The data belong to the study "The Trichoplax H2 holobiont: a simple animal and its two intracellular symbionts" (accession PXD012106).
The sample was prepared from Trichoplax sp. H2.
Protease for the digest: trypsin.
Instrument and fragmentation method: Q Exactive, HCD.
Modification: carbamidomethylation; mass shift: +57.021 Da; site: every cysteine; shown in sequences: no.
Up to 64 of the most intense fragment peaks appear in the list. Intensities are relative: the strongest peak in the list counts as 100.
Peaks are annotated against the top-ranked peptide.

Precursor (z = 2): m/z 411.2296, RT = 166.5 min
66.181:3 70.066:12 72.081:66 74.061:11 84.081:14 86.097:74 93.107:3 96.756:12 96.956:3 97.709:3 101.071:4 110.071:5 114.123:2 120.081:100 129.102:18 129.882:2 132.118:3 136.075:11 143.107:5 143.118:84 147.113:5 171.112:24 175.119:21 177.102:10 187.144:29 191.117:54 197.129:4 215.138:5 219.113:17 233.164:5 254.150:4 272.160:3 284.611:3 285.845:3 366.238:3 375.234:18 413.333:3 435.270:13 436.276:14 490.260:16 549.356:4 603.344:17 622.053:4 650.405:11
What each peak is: 86.097 L/I immonium, 120.081 F immonium, 175.119 y1, 191.117 a2, 219.113 b2, 375.234 y3, 490.260 y4, 603.344 y5
Peptide call: AFLDSLR
Match confidence: 0.85
Elemental formula: C37H60N10O11 | Precursor mass error: +0.4 ppm | Intensity explained: 44% | Bond coverage: 4 of 6 | Neutral mass: 820.445 Da | Residues the ladder does not order: A1-F2, S5-L6